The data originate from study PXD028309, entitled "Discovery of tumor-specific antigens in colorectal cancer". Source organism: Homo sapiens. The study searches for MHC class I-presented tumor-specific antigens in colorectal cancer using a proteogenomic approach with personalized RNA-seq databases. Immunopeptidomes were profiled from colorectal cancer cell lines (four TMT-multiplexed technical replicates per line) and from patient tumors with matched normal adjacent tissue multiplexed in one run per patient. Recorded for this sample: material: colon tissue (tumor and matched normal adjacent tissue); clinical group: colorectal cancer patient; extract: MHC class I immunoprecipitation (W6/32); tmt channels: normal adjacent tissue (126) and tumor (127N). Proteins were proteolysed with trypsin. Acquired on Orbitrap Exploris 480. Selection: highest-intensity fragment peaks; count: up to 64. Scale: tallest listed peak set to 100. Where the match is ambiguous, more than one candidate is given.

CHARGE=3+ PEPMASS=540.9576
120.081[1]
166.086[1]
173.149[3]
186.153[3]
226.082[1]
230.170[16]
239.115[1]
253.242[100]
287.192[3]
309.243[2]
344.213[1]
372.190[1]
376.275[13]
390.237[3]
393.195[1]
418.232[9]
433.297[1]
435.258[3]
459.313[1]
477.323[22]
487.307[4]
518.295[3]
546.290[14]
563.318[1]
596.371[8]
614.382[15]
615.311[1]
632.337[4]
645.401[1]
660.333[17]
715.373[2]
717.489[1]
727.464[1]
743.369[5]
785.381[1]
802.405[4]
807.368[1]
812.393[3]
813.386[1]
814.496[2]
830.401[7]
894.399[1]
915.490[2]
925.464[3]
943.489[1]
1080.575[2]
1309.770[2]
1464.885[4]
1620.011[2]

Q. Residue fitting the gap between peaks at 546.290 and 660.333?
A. A residue mass of 114.043, that of asparagine (N), matches the observed gap of 114.043.

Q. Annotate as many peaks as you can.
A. 477.323 = y2, 660.333 = b4, 230.170 = cleaved tag, 614.382 = y3, 546.290 = b3, 376.275 = y1, 418.232 = b2, 596.371 = y3-H2O, 830.401 = b6-CH4SO, 743.369 = b5-CH4SO, 632.337 = a4, 518.295 = a3, 390.237 = a2, 287.192 = b1, 814.496 = y5, 894.399 = b6, 807.368 = b5, 943.489 = b7-CH4SO, 727.464 = y4, 459.313 = y2-H2O

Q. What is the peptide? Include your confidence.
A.
* [+229.1629]-GMQNM[+15.9949]SIHTK[+229.1629]: 0.99

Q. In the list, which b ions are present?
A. b1, b2, b3, b4, b5 and b6.

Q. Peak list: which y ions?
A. y1, y2, y3, y4 and y5.

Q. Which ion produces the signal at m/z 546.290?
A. The ion at m/z 546.290 is b3, corresponding to the first 3 residues (GMQ), charge 1+.

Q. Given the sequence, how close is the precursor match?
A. With a calculated m/z of 540.9583, the error comes to -1.2 ppm.